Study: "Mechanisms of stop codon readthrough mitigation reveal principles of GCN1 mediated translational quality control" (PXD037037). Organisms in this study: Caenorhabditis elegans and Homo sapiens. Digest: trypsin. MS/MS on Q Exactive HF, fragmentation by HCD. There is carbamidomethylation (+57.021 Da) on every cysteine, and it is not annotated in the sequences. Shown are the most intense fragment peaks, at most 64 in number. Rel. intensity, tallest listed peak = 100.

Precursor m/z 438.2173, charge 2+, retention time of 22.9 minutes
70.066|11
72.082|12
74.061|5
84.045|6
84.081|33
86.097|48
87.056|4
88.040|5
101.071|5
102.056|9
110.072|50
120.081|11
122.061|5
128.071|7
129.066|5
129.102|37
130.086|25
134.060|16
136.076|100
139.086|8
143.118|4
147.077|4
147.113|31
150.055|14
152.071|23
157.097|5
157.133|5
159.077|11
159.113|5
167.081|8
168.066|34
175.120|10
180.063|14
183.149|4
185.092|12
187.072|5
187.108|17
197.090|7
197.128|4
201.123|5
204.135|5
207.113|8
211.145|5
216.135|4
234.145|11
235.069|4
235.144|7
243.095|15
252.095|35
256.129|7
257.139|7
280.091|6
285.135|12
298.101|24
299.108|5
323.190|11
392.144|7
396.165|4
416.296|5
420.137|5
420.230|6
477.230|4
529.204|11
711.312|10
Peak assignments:
147.113  y1 +K
234.145  y2 +S
285.135  b2 +HF
529.204  b4 +ED
129.102  y1-H2O
130.086  y1-NH3
216.135  y2-H2O
396.165  b3-H2O
711.312  b6-H2O
257.139  a2
392.144  int(FED)
84.045  immonium E-H2O
84.081  immonium K-NH3
86.097  immonium L/I
88.040  immonium D
102.056  immonium E
110.072  immonium H
120.081  immonium F
Possible sequences: {"HFEDISK": "98%"}
Calculated mass: 874.4185 Da | Precursor mass error: +1.8 ppm | Explained intensity: 38% | Cleavages seen: 4 of 6 | Protein match: RNA cytidine acetyltransferase (nath-10, O01757)